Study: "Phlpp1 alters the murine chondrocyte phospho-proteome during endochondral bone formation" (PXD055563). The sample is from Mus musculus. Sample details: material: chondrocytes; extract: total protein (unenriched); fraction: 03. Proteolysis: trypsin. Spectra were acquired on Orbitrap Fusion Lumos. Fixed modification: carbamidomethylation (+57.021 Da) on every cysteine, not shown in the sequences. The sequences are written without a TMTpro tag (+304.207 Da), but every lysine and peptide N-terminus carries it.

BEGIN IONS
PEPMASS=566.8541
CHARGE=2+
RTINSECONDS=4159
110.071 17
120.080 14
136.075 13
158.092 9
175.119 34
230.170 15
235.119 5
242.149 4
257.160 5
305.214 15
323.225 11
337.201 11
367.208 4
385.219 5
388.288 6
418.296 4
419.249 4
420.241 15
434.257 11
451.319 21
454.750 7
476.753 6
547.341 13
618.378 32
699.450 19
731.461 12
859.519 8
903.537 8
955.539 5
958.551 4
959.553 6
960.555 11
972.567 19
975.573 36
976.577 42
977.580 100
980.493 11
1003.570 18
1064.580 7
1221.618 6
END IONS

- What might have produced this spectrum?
  ELAIQVR (0.99)

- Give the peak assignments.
  m/z 175.12: y1
m/z 618.38: b3
m/z 699.45: y6
m/z 305.21: intact tag
m/z 547.34: b2
m/z 731.46: b4
m/z 434.26: b1
m/z 158.09: y1-NH3
m/z 859.52: b5
m/z 257.16: y2-NH3
m/z 385.22: y3-NH3

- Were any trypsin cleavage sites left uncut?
  Missed cleavages: none.

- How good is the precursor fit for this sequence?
  Error in ppm: 0.0 (calculated m/z 566.8541).

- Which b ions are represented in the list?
  b1, b2, b3, b4 and b5.

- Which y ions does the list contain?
  y1 and y6.